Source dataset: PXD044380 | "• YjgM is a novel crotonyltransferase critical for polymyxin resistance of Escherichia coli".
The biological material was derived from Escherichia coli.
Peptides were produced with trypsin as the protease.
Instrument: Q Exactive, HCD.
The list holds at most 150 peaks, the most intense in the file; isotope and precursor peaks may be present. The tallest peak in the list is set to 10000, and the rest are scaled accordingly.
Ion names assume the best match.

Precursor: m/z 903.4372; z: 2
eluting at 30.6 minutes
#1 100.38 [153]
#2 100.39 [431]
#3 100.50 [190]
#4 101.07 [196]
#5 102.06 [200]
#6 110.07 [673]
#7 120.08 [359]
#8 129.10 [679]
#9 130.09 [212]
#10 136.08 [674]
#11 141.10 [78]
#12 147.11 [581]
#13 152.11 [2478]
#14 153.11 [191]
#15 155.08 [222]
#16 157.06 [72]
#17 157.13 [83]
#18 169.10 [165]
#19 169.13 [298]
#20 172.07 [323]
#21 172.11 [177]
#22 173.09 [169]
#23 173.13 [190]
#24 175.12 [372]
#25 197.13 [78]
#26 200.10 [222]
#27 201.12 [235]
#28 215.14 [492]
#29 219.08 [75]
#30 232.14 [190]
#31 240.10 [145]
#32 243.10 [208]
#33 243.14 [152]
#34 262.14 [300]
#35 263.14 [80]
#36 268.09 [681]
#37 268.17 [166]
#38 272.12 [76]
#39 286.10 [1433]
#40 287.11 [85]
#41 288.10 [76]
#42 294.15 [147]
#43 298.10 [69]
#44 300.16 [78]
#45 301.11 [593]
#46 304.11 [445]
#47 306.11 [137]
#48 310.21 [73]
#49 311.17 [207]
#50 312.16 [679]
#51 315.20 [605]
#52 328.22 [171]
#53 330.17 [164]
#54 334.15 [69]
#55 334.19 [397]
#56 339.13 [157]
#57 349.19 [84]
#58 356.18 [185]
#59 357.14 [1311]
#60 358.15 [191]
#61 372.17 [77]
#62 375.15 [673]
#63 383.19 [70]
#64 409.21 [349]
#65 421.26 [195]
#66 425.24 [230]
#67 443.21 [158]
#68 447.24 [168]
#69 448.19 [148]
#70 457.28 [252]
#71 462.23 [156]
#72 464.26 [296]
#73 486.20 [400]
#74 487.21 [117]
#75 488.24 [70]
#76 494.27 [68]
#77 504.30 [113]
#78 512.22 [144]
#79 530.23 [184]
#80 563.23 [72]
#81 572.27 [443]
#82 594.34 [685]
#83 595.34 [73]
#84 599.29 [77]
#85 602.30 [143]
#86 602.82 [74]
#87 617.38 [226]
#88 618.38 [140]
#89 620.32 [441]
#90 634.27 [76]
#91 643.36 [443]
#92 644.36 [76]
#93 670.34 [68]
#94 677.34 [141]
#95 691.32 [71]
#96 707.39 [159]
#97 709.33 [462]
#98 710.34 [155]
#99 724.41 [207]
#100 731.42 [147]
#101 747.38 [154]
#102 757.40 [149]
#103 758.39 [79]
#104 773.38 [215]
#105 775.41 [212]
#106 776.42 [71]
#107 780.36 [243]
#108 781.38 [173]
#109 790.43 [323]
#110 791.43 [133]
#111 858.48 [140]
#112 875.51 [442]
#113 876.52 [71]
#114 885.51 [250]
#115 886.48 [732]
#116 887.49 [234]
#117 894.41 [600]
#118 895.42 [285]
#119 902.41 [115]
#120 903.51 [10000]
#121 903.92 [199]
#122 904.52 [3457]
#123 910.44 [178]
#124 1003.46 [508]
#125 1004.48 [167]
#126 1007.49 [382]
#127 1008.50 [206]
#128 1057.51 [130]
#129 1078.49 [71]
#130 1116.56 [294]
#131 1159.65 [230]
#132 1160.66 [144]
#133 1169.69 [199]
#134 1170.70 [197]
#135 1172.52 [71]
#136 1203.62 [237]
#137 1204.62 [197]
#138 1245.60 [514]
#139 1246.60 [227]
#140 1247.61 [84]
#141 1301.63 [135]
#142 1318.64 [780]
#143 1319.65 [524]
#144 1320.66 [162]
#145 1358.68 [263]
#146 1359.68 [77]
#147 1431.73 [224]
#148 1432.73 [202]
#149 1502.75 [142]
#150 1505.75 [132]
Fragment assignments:
y1 +K 147.11
y2 +D 262.14
y3 +F 409.21
y4 +Y 572.27
y5 +H 709.33
y6 +A 780.36
y7 +N 894.41
y8 +I 1007.49
y9 +K[Crotonyl] 1203.62
y9++ 602.30
y10 +D 1318.64
y11 +I 1431.73
y12 +A 1502.75
b3 +DST 304.11
b4 +A 375.15
b5 +I 488.24
y1-H2O 129.10
y1-NH3 130.09
y5-H2O 691.32
y10-NH3 1301.63
b3-H2O 286.10
b4-H2O 357.14
b7-H2O 781.38
int. AID 300.16
int. AHY 372.17
int. IDK[Crotonyl] 425.24
int. HYFD 563.23
imm H 110.07
imm F 120.08
imm Y 136.08
y2 13C 263.14
b3-H2O 13C 287.11
b4-H2O 13C 358.15
y5 13C 710.34
y7 13C 895.42
y8 13C 1008.50
y9 13C 1204.62
y10 13C 1319.65
y10 13C2 1320.66
y11 13C 1432.73
What it could be:
* DSTAIDK[Crotonyl]INAHYFDK (prob. 0.99)
Modified residues: crotonylation on K7
Calculated monoisotopic mass: 1804.8632 Da
Error: -1.8 ppm
Intensity explained: 27%
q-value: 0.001
Observed mass: 1804.860 Da
Stretches of unproven order: D1-T3